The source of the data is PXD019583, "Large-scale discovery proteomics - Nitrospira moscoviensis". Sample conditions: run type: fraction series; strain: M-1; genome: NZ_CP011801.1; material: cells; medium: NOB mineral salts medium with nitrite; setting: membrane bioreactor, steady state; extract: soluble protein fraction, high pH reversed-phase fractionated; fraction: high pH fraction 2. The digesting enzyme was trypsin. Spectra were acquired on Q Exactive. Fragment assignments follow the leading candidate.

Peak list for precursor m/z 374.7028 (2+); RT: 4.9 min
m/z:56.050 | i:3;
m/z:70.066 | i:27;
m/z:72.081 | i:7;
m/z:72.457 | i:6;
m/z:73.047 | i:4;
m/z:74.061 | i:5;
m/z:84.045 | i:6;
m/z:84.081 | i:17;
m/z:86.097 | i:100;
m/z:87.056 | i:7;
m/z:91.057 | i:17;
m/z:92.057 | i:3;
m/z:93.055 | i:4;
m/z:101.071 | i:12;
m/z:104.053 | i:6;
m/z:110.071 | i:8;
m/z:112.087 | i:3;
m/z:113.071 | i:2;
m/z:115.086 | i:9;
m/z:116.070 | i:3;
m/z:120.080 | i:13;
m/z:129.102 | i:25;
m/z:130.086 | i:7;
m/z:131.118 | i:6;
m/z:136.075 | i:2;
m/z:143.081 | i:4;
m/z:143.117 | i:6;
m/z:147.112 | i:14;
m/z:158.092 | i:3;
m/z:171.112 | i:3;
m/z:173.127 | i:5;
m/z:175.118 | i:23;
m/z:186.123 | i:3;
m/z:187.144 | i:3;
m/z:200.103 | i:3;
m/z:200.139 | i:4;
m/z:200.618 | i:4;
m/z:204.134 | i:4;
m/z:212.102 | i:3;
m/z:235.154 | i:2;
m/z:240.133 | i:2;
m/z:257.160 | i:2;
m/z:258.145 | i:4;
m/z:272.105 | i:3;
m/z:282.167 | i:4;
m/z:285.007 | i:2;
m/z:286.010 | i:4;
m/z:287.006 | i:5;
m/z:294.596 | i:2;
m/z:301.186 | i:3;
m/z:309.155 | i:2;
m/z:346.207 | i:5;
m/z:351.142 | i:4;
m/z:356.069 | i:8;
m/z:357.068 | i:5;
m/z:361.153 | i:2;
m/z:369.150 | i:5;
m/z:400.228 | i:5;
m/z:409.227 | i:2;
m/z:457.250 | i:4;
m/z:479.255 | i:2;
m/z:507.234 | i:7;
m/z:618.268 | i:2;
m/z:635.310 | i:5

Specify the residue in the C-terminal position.
K, lysine.

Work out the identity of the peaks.
y1 +K (147.112) | y3 +AQ (346.207) | y6 +GTM (635.310) | b2 +LG (171.112) | y1-H2O (129.102) | y1-NH3 (130.086) | y2-H2O (257.160) | y2-NH3 (258.145) | y6-H2O²⁺ (309.155) | a2 (143.117) | int(GTMA) (361.153) | T immonium (74.061) | Q-NH3 immonium (84.045) | K-NH3 immonium (84.081) | L/I immonium (86.097) | Q immonium (101.071) | M immonium (104.053)

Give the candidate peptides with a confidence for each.
LGTMAQK, 95%

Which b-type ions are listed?
b2.

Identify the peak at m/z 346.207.
The signal at m/z 346.207 corresponds to y3, namely the last 3 residues (AQK), charge 1+.

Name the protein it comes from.
Glycine--tRNA ligase beta subunit (glyS, A0A0K2GG37), residues 389 to 395.

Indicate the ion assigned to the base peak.
Peak at m/z 86.097, assigned L/I immonium: the immonium ion of leucine or isoleucine.